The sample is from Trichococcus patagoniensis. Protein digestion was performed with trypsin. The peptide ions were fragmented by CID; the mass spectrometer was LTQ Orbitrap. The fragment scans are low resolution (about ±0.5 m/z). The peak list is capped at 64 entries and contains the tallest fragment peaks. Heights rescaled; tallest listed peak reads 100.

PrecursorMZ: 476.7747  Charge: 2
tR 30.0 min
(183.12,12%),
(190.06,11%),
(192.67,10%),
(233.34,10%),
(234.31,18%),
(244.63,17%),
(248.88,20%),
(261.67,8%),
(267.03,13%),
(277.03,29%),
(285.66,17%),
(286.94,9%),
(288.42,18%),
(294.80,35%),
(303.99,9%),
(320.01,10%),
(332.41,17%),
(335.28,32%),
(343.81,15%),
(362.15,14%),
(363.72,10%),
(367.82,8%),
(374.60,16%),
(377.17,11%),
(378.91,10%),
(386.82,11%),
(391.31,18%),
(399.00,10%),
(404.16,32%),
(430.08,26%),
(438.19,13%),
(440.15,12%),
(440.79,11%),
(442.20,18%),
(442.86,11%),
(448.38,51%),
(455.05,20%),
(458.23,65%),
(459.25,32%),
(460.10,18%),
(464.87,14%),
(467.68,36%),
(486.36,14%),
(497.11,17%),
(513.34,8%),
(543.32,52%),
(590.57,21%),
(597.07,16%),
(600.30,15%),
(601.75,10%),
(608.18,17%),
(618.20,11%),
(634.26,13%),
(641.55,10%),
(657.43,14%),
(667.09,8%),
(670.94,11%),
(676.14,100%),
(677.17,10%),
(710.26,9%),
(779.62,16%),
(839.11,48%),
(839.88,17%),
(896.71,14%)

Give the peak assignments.
234.31 y2 +SK, 335.28 y3 +T, 448.38 y4 +L, 676.14 y6 +DL, 467.68 prec-18^2, 677.17 y6 13C

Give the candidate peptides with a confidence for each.
1. IYDLLTSK, 95%

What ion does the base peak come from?
For m/z 676.14, the assignment is y6: the last 6 residues (DLLTSK), charge 1+.

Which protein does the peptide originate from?
Exopolysaccharide biosynthesis polyprenyl glycosylphosphotransferase (C8U37_106172, A0A2T5IMJ7), residues 203 to 210.

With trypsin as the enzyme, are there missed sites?
No site was missed.